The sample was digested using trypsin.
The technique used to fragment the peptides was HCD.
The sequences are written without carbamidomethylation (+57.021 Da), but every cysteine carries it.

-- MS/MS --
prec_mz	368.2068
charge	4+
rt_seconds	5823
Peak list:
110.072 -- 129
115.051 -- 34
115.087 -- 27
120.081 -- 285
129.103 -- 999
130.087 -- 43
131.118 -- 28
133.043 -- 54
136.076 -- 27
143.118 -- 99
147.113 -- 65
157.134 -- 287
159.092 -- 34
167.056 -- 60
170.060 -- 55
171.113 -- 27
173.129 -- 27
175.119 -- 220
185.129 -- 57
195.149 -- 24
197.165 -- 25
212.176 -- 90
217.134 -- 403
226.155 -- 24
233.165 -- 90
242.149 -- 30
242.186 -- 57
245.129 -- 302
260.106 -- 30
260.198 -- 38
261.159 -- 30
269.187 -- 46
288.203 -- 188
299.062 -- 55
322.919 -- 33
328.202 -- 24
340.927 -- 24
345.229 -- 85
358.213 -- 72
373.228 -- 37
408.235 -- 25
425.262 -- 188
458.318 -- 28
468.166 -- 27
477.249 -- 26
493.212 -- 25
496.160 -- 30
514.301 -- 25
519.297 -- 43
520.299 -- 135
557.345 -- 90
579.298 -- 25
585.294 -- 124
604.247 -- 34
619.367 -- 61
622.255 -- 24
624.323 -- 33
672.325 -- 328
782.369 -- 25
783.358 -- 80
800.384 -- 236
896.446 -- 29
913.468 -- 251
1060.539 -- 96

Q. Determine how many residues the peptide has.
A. 12 residues.

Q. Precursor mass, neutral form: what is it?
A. 1468.798 Da = 4 × (m/z − 1.00728).

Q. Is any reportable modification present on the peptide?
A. No.

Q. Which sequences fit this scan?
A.
- ALKPFLQSCHLR	0.99

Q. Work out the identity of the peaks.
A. {"y1 +R": 175.119, "y2 +L": 288.203, "y3 +H": 425.262, "y4 +C": 585.294, "y5 +S": 672.325, "y6 +Q": 800.384, "y7 +L": 913.468, "y8 +F": 1060.539, "y9^2+ +P": 579.298, "b2 +AL": 185.129, "b5 +KPF": 557.345, "y3-NH3": 408.235, "y6-H2O": 782.369, "y6-NH3": 783.358, "y7-NH3": 896.446, "a2": 157.134, "internal PF-CO": 217.134, "internal KP": 226.155, "internal FL-CO": 233.165, "internal LQ": 242.149, "internal LK": 242.186, "internal PF": 245.129, "internal FL": 261.159, "internal PFL": 358.213, "immonium H": 110.072, "immonium F": 120.081, "immonium C(cam)": 133.043}

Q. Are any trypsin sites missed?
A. None were missed.

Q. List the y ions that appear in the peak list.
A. y1, y2, y3, y4, y5, y6, y7, y8 and y9.

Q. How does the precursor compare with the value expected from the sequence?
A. Using the theoretical m/z of 368.2066, one obtains an error of +0.5 ppm.

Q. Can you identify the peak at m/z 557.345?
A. The peak at m/z 557.345 belongs to b5, i.e. the first 5 residues (ALKPF), charge 1+.